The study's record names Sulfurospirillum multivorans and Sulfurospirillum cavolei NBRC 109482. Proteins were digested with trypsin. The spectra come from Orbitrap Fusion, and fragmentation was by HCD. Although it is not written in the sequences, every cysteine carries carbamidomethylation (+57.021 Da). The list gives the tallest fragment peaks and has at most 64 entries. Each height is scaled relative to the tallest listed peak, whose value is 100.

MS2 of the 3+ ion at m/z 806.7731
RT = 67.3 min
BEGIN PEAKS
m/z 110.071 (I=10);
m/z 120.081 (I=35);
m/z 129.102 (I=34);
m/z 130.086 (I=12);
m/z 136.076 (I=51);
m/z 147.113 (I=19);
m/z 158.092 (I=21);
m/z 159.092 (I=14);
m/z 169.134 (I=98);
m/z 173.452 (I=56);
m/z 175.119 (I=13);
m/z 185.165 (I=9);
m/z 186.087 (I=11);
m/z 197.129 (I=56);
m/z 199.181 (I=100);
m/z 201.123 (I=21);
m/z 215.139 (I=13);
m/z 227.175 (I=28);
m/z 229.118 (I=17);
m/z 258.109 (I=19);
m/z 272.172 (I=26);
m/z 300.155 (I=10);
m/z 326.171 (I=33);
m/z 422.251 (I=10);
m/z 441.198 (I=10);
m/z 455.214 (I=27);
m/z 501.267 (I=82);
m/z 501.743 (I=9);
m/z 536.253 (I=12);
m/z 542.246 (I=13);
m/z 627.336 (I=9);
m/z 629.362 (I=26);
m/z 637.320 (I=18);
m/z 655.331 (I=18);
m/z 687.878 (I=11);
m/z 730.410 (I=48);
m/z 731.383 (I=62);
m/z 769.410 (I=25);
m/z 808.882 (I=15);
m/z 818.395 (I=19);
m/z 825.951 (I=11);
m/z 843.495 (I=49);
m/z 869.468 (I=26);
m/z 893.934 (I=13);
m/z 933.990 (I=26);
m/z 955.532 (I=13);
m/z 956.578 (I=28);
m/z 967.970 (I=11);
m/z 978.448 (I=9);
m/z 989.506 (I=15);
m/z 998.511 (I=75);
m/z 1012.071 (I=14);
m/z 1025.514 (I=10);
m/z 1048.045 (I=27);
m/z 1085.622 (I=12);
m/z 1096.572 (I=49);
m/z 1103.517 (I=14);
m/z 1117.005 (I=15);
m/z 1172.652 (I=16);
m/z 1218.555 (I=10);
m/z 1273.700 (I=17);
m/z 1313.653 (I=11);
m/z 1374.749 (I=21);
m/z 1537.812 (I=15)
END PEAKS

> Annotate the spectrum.
| m/z | ion |
|---|---|
| 199.18 | a2+ |
| 169.13 | internal-PV-CO |
| 501.27 | y4+ |
| 998.51 | y17++ |
| 731.38 | y19+++ |
| 197.13 | internal-PV |
| 136.08 | Imm-Y |
| 1096.57 | y19++ |
| 843.50 | y7+ |
| 730.41 | y6+ |
| 129.10 | y1-H2O+ |
| 326.17 | internal-PVE |
| 227.18 | b2+ |
| 956.58 | y8+ |
| 1048.05 | y18++ |
| 455.21 | internal-PVEE |
| 869.47 | y15++ |
| 629.36 | y5+ |
| 933.99 | y16++ |
| 769.41 | y13++ |
| 201.12 | internal-SL |
| 1374.75 | y12+ |
| 147.11 | y1+ |
| 258.11 | internal-QE |
| 655.33 | internal-PVEESL |
| 229.12 | internal-VE |
| 1273.70 | y11+ |
| 1172.65 | y10+ |
| 1537.81 | y13+ |
| 989.51 | y17-H2O++ |
| 542.25 | internal-PVEES |
| 215.14 | internal-LT |
| 1085.62 | y9+ |
| 130.09 | y1-NH3+ |
| 687.88 | y12++ |
| 825.95 | y14++ |
| 422.25 | y7++ |

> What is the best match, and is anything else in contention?
#1 LIPVEESLYTTSEILTKPQEK (prob. 99%)